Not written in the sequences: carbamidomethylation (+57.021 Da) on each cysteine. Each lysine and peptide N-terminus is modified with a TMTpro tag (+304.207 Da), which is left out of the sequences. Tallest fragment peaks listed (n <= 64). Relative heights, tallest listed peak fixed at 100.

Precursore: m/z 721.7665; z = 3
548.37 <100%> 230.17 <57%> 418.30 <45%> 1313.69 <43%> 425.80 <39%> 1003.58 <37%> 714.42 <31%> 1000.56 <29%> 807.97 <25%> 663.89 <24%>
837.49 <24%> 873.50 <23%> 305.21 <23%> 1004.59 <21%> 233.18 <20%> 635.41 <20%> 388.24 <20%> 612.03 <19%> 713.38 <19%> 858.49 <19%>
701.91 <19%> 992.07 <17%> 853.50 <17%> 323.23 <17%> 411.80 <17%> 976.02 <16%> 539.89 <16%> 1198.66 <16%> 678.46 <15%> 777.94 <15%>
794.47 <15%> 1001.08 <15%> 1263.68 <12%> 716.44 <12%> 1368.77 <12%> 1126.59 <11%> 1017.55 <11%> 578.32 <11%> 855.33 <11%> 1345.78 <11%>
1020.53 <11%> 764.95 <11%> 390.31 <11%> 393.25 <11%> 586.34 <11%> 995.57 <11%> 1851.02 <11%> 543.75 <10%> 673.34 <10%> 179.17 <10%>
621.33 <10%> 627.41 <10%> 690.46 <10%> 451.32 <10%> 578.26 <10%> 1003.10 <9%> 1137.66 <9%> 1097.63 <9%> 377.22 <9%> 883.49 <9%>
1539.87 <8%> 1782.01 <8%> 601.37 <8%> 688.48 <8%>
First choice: LKPSEYTTSPK (confidence 0.99)
Modified residues: only the fixed ones | Theoretical neutral mass: 2162.2769 Da | Precursor mass error: +0.4 ppm | Species: Homo sapiens
What each peak is:
548.37 <100%> [y2] 230.17 <57%> [?] 418.30 <45%> [b1] 1313.69 <43%> [y9] 425.80 <39%> [b2++] 1003.58 <37%> [?] 714.42 <31%> [b7++] 1000.56 <29%> [y6] 807.97 <25%> [?] 663.89 <24%> [b6++]
837.49 <24%> [y5] 873.50 <23%> [y10++] 305.21 <23%> [tag ion] 1004.59 <21%> [?] 233.18 <20%> [?] 635.41 <20%> [y3] 388.24 <20%> [?] 612.03 <19%> [?] 713.38 <19%> [?] 858.49 <19%> [?]
701.91 <19%> [?] 992.07 <17%> [?] 853.50 <17%> [?] 323.23 <17%> [?] 411.80 <17%> [?] 976.02 <16%> [?] 539.89 <16%> [?] 1198.66 <16%> [?] 678.46 <15%> [?] 777.94 <15%> [?]
794.47 <15%> [?] 1001.08 <15%> [?] 1263.68 <12%> [?] 716.44 <12%> [?] 1368.77 <12%> [?] 1126.59 <11%> [?] 1017.55 <11%> [?] 578.32 <11%> [?] 855.33 <11%> [?] 1345.78 <11%> [?]
1020.53 <11%> [?] 764.95 <11%> [b8++] 390.31 <11%> [a1] 393.25 <11%> [?] 586.34 <11%> [?] 995.57 <11%> [?] 1851.02 <11%> [?] 543.75 <10%> [?] 673.34 <10%> [?] 179.17 <10%> [?]
621.33 <10%> [?] 627.41 <10%> [?] 690.46 <10%> [?] 451.32 <10%> [y1] 578.26 <10%> [?] 1003.10 <9%> [?] 1137.66 <9%> [?] 1097.63 <9%> [?] 377.22 <9%> [?] 883.49 <9%> [?]
1539.87 <8%> [?] 1782.01 <8%> [?] 601.37 <8%> [?] 688.48 <8%> [?]

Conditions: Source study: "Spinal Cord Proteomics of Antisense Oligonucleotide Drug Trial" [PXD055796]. Species sampled: Homo sapiens. Sample details: run type: fraction series; material: spinal cord tissue; extract: high-pH reversed-phase peptide fraction; fraction: 25. The proteins had been digested by trypsin. MS2 spectra: HCD, acquired on Orbitrap Astral.